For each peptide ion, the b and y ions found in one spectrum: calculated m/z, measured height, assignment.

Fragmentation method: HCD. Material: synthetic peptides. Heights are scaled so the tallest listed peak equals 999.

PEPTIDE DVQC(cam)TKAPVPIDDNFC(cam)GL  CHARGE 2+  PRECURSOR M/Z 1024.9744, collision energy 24
215.1026  30 [b2]
343.1612  70 [b3]
349.1540  290 [y3]
496.2224  70 [y4]
503.1919  60 [b4]
604.2396  50 [b5]
610.2654  40 [y5]
720.3454  20 [b13^2+]
725.2923  20 [y6]
732.3345  60 [b6]
777.3669  30 [b14^2+]
803.3716  290 [b7]
840.3193  50 [y7]
850.9011  140 [b15^2+]
853.8975  30 [y15^2+]
900.4244  30 [b8]
917.9268  100 [y16^2+]
930.9164  90 [b16^2+]
959.4271  50 [b17^2+]
999.4928  999 [b9]
1050.4561  899 [y9]
1149.5245  10 [y10]
1209.6296  80 [b11]
1246.5773  110 [y11]
1317.6144  50 [y12]
1324.6566  30 [b12]
1445.7094  20 [y13]

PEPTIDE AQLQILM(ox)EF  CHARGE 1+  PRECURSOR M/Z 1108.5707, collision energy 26
200.1030  200 [b2]
313.1870  260 [b3]
441.2456  559 [b4]
442.1642  270 [y3]
554.3297  999 [b5]
555.2483  360 [y4]
667.4138  619 [b6]
668.3324  330 [y5]
796.3909  200 [y6]
814.4492  460 [b7]
909.4750  220 [y7]
943.4918  539 [b8]

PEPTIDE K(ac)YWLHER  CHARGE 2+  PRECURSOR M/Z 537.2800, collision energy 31
175.1190  130 [y1]
304.1616  120 [y2]
334.1761  240 [b2]
370.6956  60 [y5^2+]
441.2205  340 [y3]
452.2272  70 [y6^2+]
520.2554  210 [b3]
554.3045  370 [y4]
633.3395  20 [b4]
740.3839  999 [y5]
770.3984  20 [b5]
899.4410  20 [b6]
903.4471  360 [y6]

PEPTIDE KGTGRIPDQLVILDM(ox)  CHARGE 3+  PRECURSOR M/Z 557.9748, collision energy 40
166.0532  929 [y1]
186.1237  20 [b2]
281.0802  709 [y2]
394.1642  80 [y3]
413.2325  170 [b8^2+]
477.2618  609 [b9^2+]
500.2939  60 [b5]
533.8038  999 [b10^2+]
583.3380  529 [b11^2+]
613.3780  70 [b6]
639.8801  60 [b12^2+]
710.4308  10 [b7]
825.4577  190 [b8]
953.5163  180 [b9]
1066.6003  160 [b10]
1165.6688  110 [b11]
1278.7528  10 [b12]

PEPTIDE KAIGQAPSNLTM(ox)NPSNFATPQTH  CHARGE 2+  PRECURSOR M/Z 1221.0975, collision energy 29
156.0768  180 [y1]
257.1244  230 [y2]
385.1830  30 [y3]
482.2358  999 [y4]
498.3035  80 [b5]
569.3406  330 [b6]
583.2834  210 [y5]
654.3206  110 [y6]
753.4254  40 [b8]
801.3890  80 [y7]
867.4683  50 [b9]
915.4319  40 [y8]
972.4495  40 [y18^2+]
980.5524  80 [b10]
1081.6000  30 [b11]
1099.5167  220 [y10]
1121.5315  30 [y21^2+]
1143.5627  70 [b22^2+]
1157.0500  50 [y22^2+]
1213.5596  60 [y11]
1342.6783  70 [b13]

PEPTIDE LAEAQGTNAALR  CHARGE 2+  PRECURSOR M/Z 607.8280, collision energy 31
175.1190  100 [y1]
185.1284  529 [b2]
288.2030  60 [y2]
314.1711  310 [b3]
359.2401  100 [y3]
385.2082  110 [b4]
415.7276  50 [y8^2+]
430.2773  80 [y4]
451.2462  20 [y9^2+]
513.2667  20 [b5]
544.3202  130 [y5]
645.3679  170 [y6]
702.3893  999 [y7]
830.4479  569 [y8]
901.4850  529 [y9]
1030.5276  310 [y10]
1101.5647  100 [y11]

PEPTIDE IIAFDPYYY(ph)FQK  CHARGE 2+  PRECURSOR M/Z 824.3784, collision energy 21
147.1128  50 [y1]
227.1754  619 [b2]
298.2125  490 [b3]
422.2398  60 [y3]
445.2809  170 [b4]
544.7281  160 [y7^2+]
560.3079  519 [b5]
602.2416  90 [y8^2+]
665.2695  80 [y4]
675.7758  80 [y9^2+]
711.2943  420 [y10^2+]
767.8364  90 [y11^2+]
820.4240  10 [b7]
828.3328  70 [y5]
983.4873  30 [b8]
991.3961  40 [y6]
1088.4489  999 [y7]
1203.4758  470 [y8]
1226.5170  20 [b9]
1350.5442  250 [y9]
1421.5813  430 [y10]
1501.6439  10 [b11]

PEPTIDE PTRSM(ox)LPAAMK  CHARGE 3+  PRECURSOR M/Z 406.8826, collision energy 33
147.1128  999 [y1]
178.1080  20 [b3^2+]
199.1077  30 [b2]
221.6241  160 [b4^2+]
259.1438  270 [y5^2+]
278.1533  599 [y2]
295.1418  689 [b5^2+]
349.1904  400 [y3]
351.6838  420 [b6^2+]
355.2088  120 [b3]
400.2102  460 [b7^2+]
420.2275  360 [y4]
435.7287  270 [b8^2+]
442.2408  140 [b4]
471.2473  60 [b9^2+]
510.7701  100 [y9^2+]
517.2803  879 [y5]
561.2939  460 [y10^2+]
589.2762  669 [b5]
702.3604  490 [b6]
870.4502  170 [b8]
941.4873  170 [b9]

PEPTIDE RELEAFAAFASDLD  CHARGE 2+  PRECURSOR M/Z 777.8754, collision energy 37
247.1288  200 [y2]
286.1510  20 [b2]
399.2350  20 [b3]
409.2138  260 [b7^2+]
444.7323  110 [b8^2+]
518.2665  20 [b9^2+]
528.2776  120 [b4]
599.3148  140 [b5]
746.3832  270 [b6]
817.4203  430 [b7]
888.4574  999 [b8]
1035.5258  220 [b9]
1106.5629  70 [b10]
1193.5950  30 [b11]
1308.6219  330 [b12]

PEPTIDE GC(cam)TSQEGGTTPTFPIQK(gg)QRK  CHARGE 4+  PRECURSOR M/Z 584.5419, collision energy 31
147.1128  20 [y1]
218.0594  150 [b2]
303.2139  20 [y2]
319.1071  40 [b3]
401.2381  10 [y5^2+]
406.1391  10 [b4]
431.2725  30 [y3]
452.9297  210 [y10^3+]
457.7802  10 [y6^2+]
486.6123  20 [y11^3+]
506.3065  340 [y7^2+]
534.1977  30 [b5]
579.8408  260 [y8^2+]
630.3646  160 [y9^2+]
663.2403  20 [b6]
673.4104  50 [y4]
678.8909  999 [y10^2+]
729.4148  110 [y11^2+]
777.2832  10 [b8]
779.9387  30 [y12^2+]
801.4689  70 [y5]
808.4493  30 [y13^2+]
836.9601  70 [y14^2+]
878.3309  10 [b9]
901.4814  30 [y15^2+]
914.5530  30 [y6]
1011.6058  280 [y7]
1158.6742  40 [y8]
1259.7219  20 [y9]
1356.7747  20 [y10]

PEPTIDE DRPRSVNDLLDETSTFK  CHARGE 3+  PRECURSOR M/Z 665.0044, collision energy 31
147.1128  834 [y1]
272.1353  94 [b2]
294.1812  517 [y2]
395.2289  165 [y3]
413.2199  129 [b7^2+]
470.7347  834 [y8^2+]
482.2609  117 [y4]
527.2768  94 [y9^2+]
583.3086  165 [y5]
583.8174  282 [b10^2+]
641.3309  999 [b11^2+]
705.8522  458 [b12^2+]
712.3512  153 [y6]
756.3761  235 [b13^2+]
799.8921  200 [b14^2+]
827.3781  294 [y7]
850.4159  588 [b15^2+]
861.4388  212 [y15^2+]
923.9501  282 [b16^2+]
940.4595  306 [y8]
1053.5436  294 [y9]

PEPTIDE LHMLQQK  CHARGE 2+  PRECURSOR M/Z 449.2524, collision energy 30
147.1128  150 [y1]
251.1503  739 [b2]
275.1714  100 [y2]
312.1703  20 [b5^2+]
382.1907  210 [b3]
392.7104  999 [y6^2+]
403.2299  60 [y3]
495.2748  60 [b4]
516.3140  190 [y4]
623.3334  70 [b5]
647.3545  759 [y5]
784.4134  30 [y6]

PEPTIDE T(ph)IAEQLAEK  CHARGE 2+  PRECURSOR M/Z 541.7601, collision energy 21
147.1128  60 [y1]
276.1554  50 [y2]
295.1053  70 [b2]
347.1925  60 [y3]
366.1425  20 [b3]
394.7111  40 [y7^2+]
451.2531  120 [y8^2+]
460.2766  40 [y4]
588.3351  80 [y5]
717.3777  220 [y6]
788.4149  999 [y7]
901.4989  270 [y8]